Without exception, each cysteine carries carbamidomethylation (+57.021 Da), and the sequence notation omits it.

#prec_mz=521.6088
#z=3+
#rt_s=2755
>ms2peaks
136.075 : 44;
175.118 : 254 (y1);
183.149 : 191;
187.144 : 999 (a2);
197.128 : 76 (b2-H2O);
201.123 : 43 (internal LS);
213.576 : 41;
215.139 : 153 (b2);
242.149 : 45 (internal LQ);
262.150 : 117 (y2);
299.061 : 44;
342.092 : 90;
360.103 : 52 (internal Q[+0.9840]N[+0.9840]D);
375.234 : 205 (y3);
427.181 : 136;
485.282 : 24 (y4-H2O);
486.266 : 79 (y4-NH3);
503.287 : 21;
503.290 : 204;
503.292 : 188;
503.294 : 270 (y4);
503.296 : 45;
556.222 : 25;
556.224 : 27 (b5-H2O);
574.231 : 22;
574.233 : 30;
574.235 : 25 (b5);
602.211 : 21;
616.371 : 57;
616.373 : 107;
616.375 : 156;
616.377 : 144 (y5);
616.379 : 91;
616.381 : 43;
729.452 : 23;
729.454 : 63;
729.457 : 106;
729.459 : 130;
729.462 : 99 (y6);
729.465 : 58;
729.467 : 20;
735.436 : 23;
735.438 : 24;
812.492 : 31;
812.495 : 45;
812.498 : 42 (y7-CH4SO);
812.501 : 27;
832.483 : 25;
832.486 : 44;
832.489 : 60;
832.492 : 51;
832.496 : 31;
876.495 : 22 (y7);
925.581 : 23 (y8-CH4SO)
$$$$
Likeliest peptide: TIQ[+0.9840]N[+0.9840]DIM[+15.9949]LLQLSR (almost certain, 98%)
Precursor mass error: +1.5 ppm | Matched intensity: 54% | Bonds covered: 9 of 12 | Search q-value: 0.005 | Taxon: Homo sapiens

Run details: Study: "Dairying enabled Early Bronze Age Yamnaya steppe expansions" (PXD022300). Sample from Homo sapiens. Recorded for this sample: material: dental calculus (ancient). Protease for the digest: trypsin. Data acquired on Q Exactive HF.